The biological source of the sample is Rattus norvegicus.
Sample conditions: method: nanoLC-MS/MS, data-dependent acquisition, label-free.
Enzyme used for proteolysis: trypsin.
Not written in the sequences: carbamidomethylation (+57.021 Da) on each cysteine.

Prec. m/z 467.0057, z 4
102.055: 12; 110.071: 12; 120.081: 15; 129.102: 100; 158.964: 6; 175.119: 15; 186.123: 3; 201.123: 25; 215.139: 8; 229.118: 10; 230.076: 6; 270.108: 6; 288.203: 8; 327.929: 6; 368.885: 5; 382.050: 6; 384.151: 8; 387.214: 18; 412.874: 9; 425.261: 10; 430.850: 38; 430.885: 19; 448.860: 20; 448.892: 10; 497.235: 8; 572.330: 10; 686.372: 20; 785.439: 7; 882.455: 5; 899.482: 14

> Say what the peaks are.
175.119	y1 +R
288.203	y2 +L
425.261	y3 +H
572.330	y4 +F
686.372	y5 +N
785.439	y6 +V
899.482	y7 +N
229.118	b2 +VE
882.455	y7-NH3
201.123	a2
270.108	int. PGD
384.151	int. PGDN
497.235	int. PGDNL
102.055	E immonium
110.071	H immonium
120.081	F immonium

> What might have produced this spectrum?
VELKPGDNLNVNFHLR - almost certain

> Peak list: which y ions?
y1, y2, y3, y4, y5, y6 and y7.